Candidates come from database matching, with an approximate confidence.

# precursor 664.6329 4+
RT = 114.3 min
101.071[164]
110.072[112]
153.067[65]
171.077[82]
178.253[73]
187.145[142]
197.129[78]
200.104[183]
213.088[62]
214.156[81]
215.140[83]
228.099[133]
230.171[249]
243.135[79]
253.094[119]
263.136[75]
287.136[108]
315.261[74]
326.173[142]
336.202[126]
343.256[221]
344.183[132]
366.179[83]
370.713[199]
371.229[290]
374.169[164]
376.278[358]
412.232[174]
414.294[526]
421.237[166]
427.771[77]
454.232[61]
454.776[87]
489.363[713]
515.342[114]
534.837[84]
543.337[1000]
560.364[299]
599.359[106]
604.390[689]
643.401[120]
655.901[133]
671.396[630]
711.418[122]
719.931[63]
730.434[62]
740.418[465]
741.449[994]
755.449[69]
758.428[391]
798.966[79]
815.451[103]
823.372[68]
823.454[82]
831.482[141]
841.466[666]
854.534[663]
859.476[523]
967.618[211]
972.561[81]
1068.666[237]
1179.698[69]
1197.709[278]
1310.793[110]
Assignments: 376.278 = y1 +K[TMT6plex], 489.363 = y2 +I, 604.390 = y3 +D, 741.449 = y4 +H, 371.229 = y4++, 854.534 = y5 +I, 427.771 = y5++, 967.618 = y6 +I, 1068.666 = y7 +T, 534.837 = y7++, 1197.709 = y8 +E, 599.359 = y8++, 1310.793 = y9 +I, 655.901 = y9++, 719.931 = y10++ +Q, 755.449 = y11++ +A, 798.966 = y12++ +S, 343.256 = b1 +[TMT6plex]-L, 414.294 = b2 +A, 543.337 = b3 +E, 671.396 = b4 +Q, 758.428 = b5 +S, 859.476 = b6 +T, 972.561 = b7 +L, 1179.698 = y8-H2O, 711.418 = y10-NH3++, 740.418 = b5-H2O, 841.466 = b6-H2O, 315.261 = a1, 515.342 = a3, 643.401 = a4, 730.434 = a5, 831.482 = a6, 187.145 = int. TL-CO, 197.129 = int. TL-H2O, 200.104 = int. AQ, 215.140 = int. TL, 243.135 = int. IE, 253.094 = int. HD, 287.136 = int. SAQ, 326.173 = int. IET-H2O, 344.183 = int. IET, 366.179 = int. IHD, 374.169 = int. SSAQ, 101.071 = immonium Q, 110.072 = immonium H, 230.171 = intact tag
Putative peptide: [TMT6plex]-LAEQSTLSSAQIETIIHDIK[TMT6plex] (prob. 99%)
Chemical formula: C111[13C]8H201N27[15N]2O38
Theoretical neutral mass: 2654.4896 Da
Bonds covered: 19 of 19
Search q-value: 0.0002
Source protein: Methyl-accepting chemotaxis sensory transducer (Dhaf_4362, B8FVG5)
Organism: Desulfitobacterium hafniense
Observed mass: 2654.502 Da
Order taken from the database: none

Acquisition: Organism: Desulfitobacterium hafniense DCB-2. Recorded for this sample: strain: DCB-2; material: cells; extract: OFF-Gel peptide fraction; fraction: 02. Digested with trypsin. For these measurements the instrument was Orbitrap Fusion Lumos and fragmentation was done by HCD.